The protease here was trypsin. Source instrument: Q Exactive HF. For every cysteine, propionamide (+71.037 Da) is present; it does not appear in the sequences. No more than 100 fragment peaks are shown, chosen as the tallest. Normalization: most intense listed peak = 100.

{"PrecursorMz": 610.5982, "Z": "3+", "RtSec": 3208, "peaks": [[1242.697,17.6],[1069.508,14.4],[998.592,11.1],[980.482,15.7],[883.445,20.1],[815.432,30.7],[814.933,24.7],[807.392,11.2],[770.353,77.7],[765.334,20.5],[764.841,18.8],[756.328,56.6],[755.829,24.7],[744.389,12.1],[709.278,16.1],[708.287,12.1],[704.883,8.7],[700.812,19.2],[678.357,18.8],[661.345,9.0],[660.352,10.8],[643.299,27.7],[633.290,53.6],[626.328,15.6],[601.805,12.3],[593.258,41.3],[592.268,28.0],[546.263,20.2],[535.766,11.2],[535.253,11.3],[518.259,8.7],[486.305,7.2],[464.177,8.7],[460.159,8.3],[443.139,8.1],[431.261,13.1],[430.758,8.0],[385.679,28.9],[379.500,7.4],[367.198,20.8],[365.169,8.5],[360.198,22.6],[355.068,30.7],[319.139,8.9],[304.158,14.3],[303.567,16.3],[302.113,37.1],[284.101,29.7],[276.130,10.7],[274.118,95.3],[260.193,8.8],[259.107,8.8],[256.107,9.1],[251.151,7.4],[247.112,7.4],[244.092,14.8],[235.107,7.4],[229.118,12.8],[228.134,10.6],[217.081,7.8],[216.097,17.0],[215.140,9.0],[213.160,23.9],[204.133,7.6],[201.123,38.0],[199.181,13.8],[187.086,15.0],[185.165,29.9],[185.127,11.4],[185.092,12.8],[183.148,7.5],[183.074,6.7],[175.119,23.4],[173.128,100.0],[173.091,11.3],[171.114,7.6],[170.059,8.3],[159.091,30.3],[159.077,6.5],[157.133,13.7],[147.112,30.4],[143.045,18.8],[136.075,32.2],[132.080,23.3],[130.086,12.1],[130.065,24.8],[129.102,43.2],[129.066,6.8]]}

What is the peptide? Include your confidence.
DWQDSEWIHSGEAGGR (99%)

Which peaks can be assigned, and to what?
175.119 is y1 | 360.198 is y4 | 546.263 is y6 | 633.290 is y7 | 770.353 is y8 | 385.679 is y8^2+ | 883.445 is y9 | 1069.508 is y10 | 643.299 is y12^2+ | 700.812 is y13^2+ | 764.841 is y14^2+ | 302.113 is b2 | 755.829 is y14-H2O^2+ | 756.328 is y14-NH3^2+ | 284.101 is b2-H2O | 274.118 is a2 | 159.091 is imm W

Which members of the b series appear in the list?
b2.

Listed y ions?
y1, y4, y6, y7, y8, y9, y10, y12, y13 and y14.

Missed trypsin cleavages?
Zero missed sites.

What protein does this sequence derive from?
CD151 antigen (CD151, Q3ZBH3), residues 163 to 178.